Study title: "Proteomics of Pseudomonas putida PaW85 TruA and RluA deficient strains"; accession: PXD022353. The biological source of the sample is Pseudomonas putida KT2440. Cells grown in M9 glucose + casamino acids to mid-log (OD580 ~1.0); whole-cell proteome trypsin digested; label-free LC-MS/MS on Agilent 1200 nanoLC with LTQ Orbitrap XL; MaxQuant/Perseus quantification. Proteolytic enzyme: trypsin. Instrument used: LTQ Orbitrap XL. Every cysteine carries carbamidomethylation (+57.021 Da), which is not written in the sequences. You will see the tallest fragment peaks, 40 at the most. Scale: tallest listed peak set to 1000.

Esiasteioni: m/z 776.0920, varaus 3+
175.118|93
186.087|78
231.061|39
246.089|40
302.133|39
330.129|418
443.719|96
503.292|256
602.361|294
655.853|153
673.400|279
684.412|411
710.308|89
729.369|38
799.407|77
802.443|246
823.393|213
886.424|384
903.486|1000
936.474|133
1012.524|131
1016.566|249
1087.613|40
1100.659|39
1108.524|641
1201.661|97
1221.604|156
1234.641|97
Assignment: VGKLTDDPSVLNAITEAVTLNR
Match probability: 99%
Mods: none
Formula: C100H172N28O35
Monoisotopic mass: 2325.2540 Da
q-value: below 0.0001
Source protein: Response regulator/TPR domain protein (PP_0768, Q88PT0)
Location: 429-450
Protein's organism: Pseudomonas putida
Fragment annotation: 175.118 [y1] | 186.087 [int(NA)] | 231.061 [int(DD)] | 302.133 [int(TEA)] | 503.292 [y4] | 602.361 [y5] | 655.853 [b13^2+] | 673.400 [y6] | 729.369 [b7] | 802.443 [y7] | 903.486 [y8] | 1012.524 [b10] | 1016.566 [y9] | 1087.613 [y10] | 1201.661 [y11]